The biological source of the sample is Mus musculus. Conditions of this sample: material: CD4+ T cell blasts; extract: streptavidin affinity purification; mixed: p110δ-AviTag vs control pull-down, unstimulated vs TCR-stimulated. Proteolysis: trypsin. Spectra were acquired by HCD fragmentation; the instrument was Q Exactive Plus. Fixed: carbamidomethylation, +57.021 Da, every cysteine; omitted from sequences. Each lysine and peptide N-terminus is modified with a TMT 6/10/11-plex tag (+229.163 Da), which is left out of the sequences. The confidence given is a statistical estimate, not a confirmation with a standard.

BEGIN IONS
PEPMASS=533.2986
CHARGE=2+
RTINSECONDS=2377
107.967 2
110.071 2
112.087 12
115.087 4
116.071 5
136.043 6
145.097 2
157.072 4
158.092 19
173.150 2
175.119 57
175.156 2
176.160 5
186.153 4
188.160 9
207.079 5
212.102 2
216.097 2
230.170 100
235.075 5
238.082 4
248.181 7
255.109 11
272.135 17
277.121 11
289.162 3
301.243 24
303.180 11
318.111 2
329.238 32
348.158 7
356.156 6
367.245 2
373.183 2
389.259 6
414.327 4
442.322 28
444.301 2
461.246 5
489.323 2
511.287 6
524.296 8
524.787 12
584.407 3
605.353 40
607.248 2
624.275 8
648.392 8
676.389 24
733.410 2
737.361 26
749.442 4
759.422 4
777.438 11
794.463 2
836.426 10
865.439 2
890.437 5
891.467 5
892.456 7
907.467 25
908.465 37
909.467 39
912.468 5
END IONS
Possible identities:
1) VIM(+31.99)ATNR, probability 0.65
2) VLM(+31.99)ATNR, probability 0.25
Measured neutral mass: 1064.583 Da
Annotation, assuming the first: {"112.087": "imm. R-NH3", "158.092": "y1-NH3", "175.119": "y1", "207.079": "internal M(+31.99)A-CO", "216.097": "internal TN", "230.170": "whole tag", "235.075": "internal M(+31.99)A", "272.135": "y2-NH3", "277.121": "internal IM(+31.99)", "289.162": "y2", "301.243": "a1", "329.238": "b1", "348.158": "internal IM(+31.99)A", "373.183": "y3-NH3", "414.327": "a2", "442.322": "b2", "461.246": "y4", "524.296": "prec-H2O^2+", "524.787": "prec-NH3^2+", "605.353": "b3", "607.248": "y5-NH3", "624.275": "y5", "648.392": "a4", "676.389": "b4", "737.361": "y6", "749.442": "a5", "759.422": "b5-H2O", "777.438": "b5"}